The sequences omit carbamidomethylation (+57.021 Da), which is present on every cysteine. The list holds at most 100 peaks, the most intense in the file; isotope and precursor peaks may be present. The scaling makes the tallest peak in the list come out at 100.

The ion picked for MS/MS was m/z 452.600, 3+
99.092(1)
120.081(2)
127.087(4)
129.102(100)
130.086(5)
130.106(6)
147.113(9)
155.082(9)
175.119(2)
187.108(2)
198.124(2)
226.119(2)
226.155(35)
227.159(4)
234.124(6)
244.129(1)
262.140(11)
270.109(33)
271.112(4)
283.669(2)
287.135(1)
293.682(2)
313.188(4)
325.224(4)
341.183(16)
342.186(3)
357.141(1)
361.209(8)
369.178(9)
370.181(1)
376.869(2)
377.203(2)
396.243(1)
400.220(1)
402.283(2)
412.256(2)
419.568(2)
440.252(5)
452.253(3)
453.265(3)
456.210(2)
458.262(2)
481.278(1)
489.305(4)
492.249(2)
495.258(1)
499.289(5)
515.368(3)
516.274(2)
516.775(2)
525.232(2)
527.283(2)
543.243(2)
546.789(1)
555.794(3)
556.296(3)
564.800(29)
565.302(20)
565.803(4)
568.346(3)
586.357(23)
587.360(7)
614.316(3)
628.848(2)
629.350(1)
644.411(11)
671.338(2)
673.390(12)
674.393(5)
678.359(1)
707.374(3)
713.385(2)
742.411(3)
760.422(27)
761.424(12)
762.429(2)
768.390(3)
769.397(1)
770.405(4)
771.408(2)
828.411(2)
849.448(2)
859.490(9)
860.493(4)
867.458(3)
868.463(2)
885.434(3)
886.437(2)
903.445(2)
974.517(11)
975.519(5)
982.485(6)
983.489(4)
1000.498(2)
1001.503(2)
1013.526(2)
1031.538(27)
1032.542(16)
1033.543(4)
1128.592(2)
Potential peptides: no peptide assigned

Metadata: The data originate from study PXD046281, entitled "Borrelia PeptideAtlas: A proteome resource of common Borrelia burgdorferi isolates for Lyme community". Organism of origin: Borreliella burgdorferi. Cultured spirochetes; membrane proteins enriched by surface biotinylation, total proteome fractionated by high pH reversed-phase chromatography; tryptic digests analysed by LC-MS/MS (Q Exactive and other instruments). Conditions of this sample: run type: fraction series; strain: B31-5A4; extract: total proteome, high pH reversed-phase fractionation; fraction: fraction 2.